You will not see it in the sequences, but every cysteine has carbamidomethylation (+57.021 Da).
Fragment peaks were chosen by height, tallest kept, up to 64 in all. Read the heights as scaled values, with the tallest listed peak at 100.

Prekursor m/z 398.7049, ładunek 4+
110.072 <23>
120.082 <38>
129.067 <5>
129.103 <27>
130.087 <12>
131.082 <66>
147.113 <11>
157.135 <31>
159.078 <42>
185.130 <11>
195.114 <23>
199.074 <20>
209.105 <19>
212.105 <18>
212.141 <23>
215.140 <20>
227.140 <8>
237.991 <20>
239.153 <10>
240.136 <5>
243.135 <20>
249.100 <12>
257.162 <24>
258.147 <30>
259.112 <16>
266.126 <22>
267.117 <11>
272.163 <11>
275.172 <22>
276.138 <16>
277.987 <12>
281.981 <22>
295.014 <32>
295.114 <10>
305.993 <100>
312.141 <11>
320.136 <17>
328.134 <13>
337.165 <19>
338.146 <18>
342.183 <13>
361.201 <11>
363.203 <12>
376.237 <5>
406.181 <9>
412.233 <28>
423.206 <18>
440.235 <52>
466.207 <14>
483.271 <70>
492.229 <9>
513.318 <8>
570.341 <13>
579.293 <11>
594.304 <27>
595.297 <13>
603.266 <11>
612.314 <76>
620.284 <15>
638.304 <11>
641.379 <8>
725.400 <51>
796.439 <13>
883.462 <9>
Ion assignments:
ion	m/z
y1+ +K	147.113
y2+ +Q	275.172
y3+ +H	412.233
y4+ +A	483.271
y5+ +E	612.314
y6+ +L	725.400
y6++	363.203
y7+ +A	796.439
y8+ +S	883.462
b2+ +KM(ox)	276.138
b3+ +F	423.206
b3++	212.105
b5+ +QS	638.304
y1-H2O+	129.103
y1-NH3+	130.087
y2-H2O+	257.162
y2-NH3+	258.147
y5-H2O+	594.304
b2-CH4SO+	212.141
b2-NH3+	259.112
b3-NH3+	406.181
b5-H2O+	620.284
internal-SAL	272.163
internal-EAH-H2O	320.136
internal-AHQ	337.165
internal-EAH	338.146
internal-EAHQ	466.207
immonium H	110.072
immonium F	120.082
Best match: KM(ox)FQSASALEAHQK
Match probability: 99%
PTMs: oxidation on M2
Calculated mass: 1590.7824 Da
Mass error: +5.1 ppm
Intensity explained: 49%
Source protein: Zinc finger and SCAN domain-containing protein 22 (ZSCAN22, P10073)
Protein's organism: Homo sapiens
Observed mass: 1590.790 Da

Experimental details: The biological source of the sample is Homo sapiens. Digestion enzyme: trypsin. Precursors were fragmented using HCD.